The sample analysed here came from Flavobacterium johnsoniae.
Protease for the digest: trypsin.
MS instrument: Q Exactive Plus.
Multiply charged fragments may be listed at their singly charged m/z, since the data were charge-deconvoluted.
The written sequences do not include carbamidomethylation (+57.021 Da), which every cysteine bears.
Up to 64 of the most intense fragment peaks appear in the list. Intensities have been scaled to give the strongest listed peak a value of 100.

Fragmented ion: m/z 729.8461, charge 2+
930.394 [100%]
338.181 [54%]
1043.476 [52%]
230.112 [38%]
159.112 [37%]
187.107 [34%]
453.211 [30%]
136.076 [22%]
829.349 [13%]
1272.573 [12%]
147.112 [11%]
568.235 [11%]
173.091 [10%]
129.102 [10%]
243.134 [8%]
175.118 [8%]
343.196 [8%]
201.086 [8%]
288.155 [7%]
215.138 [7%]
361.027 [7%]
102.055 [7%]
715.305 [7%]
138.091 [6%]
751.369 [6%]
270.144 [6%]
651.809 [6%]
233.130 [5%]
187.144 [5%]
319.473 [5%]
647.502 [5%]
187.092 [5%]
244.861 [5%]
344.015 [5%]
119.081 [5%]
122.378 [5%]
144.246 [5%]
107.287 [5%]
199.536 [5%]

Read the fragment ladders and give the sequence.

Neutral precursor mass: 1457.678 Da, from m/z 729.8461 at charge 2+.

The y ladder begins at 19.018 (water plus a proton) and is read from the C-terminus:
y1 175.118: +156.100 = R
y2 338.181: +163.063 = Y
y3 453.211: +115.030 = D
y4 568.235: +115.024 = perhaps D
y5 715.305: +147.070 = F
y6 829.349: +114.044 = N
y7 930.394: +101.045 = T
y8 1043.476: +113.082 = L/I
y10 1272.573: +229.097 = tentatively Q + T, order unknown
From the last y ion to the whole peptide (MH+): 186.11 = tentatively S + V, order unknown

b ladder as read from the N-terminus, with a proton (1.007) as the base:
b2 187.107: +186.100 = tentatively S + V, order unknown
b3 288.155: +101.048 = T

From b 288.155, y 1043.476 and the neutral mass: 128.06 = Q

Result: <186.100>TQLTNF<115.024>DYR, incomplete where a mass is shown. Leu and Ile weigh the same, so both are written L.

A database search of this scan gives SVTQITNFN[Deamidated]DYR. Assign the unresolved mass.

- SV: calculated 186.100, observed 186.100
- N[Deamidated]: calculated 115.027, observed 115.024
Peptide mass: 1457.679 Da (calculated).

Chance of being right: 99%
Fragment annotation: 136.076 (imm. Y), 159.112 (a2+), 175.118 (y1+), 187.107 (b2+), 187.144 (internal IT-CO), 215.138 (internal IT), 230.112 (internal TQ), 270.144 (b3-H2O+), 288.155 (b3+), 338.181 (y2+), 343.196 (internal TQI), 453.211 (y3+), 568.235 (y4+), 715.305 (y5+), 829.349 (y6+), 930.394 (y7+), 1043.476 (y8+), 1272.573 (y10+)